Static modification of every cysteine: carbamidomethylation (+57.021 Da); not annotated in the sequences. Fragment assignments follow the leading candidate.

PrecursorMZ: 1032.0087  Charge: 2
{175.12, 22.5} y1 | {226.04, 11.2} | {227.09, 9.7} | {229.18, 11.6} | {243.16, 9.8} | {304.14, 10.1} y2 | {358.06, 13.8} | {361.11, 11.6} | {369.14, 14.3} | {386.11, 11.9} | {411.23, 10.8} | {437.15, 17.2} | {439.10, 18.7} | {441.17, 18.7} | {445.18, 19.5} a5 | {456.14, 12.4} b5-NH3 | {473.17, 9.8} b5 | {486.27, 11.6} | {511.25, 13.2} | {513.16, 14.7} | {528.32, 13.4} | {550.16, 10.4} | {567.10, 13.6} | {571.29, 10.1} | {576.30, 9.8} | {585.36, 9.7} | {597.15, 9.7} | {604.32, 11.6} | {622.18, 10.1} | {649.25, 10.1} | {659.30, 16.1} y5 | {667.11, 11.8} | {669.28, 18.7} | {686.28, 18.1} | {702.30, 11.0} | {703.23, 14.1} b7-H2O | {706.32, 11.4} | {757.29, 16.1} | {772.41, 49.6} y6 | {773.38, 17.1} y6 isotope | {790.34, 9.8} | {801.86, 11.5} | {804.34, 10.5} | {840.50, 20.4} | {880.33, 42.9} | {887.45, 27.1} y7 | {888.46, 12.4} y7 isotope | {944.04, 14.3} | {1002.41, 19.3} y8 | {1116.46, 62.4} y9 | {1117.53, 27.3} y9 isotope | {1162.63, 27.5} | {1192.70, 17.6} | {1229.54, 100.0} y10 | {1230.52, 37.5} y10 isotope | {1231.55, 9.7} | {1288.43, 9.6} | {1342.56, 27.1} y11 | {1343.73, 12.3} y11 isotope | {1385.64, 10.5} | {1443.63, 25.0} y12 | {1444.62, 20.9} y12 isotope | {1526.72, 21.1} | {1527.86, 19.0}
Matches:
- STGNLM(+15.99)TILNDDINQLER (99%)
PTMs: oxidation on M6
Explained intensity: 47%
Cleavages seen: 11 of 17
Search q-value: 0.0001
From protein: ABC transporter related (Tery_0828, Q117T2)
Position in protein: 130-147
Protein's organism: Trichodesmium erythraeum
Measured neutral mass: 2062.003 Da
Residues whose order the peaks leave open: S1-L5, N14-L16

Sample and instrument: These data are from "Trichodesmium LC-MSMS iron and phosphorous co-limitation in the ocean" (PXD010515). Sampled organism(s): Trichodesmium erythraeum IMS101. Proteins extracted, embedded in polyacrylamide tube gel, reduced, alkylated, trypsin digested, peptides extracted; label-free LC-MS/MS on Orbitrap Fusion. Conditions of this sample: strain: IMS101. Cleavage enzyme: trypsin. The instrument in this experiment was Orbitrap Fusion. MS2 resolution: low (0.5 m/z tolerance).